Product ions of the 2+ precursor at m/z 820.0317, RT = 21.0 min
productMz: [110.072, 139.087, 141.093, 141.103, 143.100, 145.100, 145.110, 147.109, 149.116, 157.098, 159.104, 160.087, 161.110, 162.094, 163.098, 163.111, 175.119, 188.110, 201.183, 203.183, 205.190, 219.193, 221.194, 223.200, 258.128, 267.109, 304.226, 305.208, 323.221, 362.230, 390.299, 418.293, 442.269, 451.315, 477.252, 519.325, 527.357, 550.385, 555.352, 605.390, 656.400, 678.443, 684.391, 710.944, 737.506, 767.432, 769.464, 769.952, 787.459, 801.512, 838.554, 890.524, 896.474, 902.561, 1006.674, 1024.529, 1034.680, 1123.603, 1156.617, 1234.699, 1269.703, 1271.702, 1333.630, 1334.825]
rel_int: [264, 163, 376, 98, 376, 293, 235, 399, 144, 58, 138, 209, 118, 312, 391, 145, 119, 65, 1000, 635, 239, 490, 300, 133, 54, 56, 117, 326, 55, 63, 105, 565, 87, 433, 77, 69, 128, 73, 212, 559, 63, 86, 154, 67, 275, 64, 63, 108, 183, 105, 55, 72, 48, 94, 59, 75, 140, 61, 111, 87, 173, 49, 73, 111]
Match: [iTRAQ8plex]-K[iTRAQ8plex]TPVPGK[iTRAQ8plex]
Reliability: strong
Runners-up: nothing close
PTMs: an iTRAQ 8-plex tag on the N-terminus, an iTRAQ 8-plex tag on K1 and an iTRAQ 8-plex tag on K7
Elemental formula: C54[13C]21H131N18[15N]3O18
Error: -6.6 ppm
Neutral mass: 1638.049 Da
Order not fixed by the main ion series: P3-V4, P5-G6
Peak assignments:
m/z 451.315: y1
m/z 605.390: y3
m/z 737.506: b1
m/z 801.512: y5
m/z 838.554: b2
m/z 902.561: y6
m/z 1034.680: b4

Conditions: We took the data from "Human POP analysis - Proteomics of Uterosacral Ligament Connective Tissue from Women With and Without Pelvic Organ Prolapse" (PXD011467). The specimen is from Homo sapiens. Conditions of this sample: material: uterosacral ligament connective tissue. The peptides result from digestion with trypsin. MS instrument: Q Exactive.